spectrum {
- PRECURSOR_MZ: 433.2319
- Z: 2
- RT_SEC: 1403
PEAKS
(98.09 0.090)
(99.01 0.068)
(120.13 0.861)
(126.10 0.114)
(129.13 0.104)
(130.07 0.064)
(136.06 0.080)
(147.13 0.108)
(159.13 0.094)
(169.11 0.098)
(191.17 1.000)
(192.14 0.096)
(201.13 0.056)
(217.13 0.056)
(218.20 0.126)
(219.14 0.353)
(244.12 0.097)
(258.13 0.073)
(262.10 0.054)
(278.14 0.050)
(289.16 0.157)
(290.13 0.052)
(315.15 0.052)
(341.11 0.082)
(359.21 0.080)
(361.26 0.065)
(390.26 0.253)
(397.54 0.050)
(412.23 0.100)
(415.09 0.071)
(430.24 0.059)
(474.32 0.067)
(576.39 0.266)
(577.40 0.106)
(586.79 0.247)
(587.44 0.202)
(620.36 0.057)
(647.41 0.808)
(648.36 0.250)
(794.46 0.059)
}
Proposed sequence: AFAWTAAK (99%)
Mods: none; Formula: C42H60N10O10; Error: -0.2 ppm; Share of listed intensity explained: 68%; Bonds covered: 7 of 7; Protein's organism: Ruminiclostridium cellulolyticum; Precursor neutral mass: 864.449 Da; Residues the ladder does not order: none
Fragment annotation:
- 191.17: a(2)
- 120.13: F immonium
- 647.41: y(6)
- 219.14: b(2)
- 576.39: y(5)
- 390.26: y(4)
- 648.36: b(6)
- 289.16: y(3)
- 218.20: y(2)
- 147.13: y(1)
- 129.13: y(1)-H2O
- 159.13: W immonium
- 794.46: y(7)
- 620.36: a(6)
- 262.10: a(3)

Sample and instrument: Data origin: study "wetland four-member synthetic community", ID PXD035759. The sample: organism: Ruminiclostridium cellulolyticum + Desulfovibrio vulgaris + Methanospirillum hungatei + Methanosaeta concilii; strain: H10 + Hildenborough + JF-1 + GP6; material: cells (quad-culture cell pellet); medium: modified VM medium with 10 g/L cellulose. Protein cleavage by trypsin. Instrument = LTQ Orbitrap Elite; fragmentation = HCD. The fragment scans are low resolution (about ±0.5 m/z).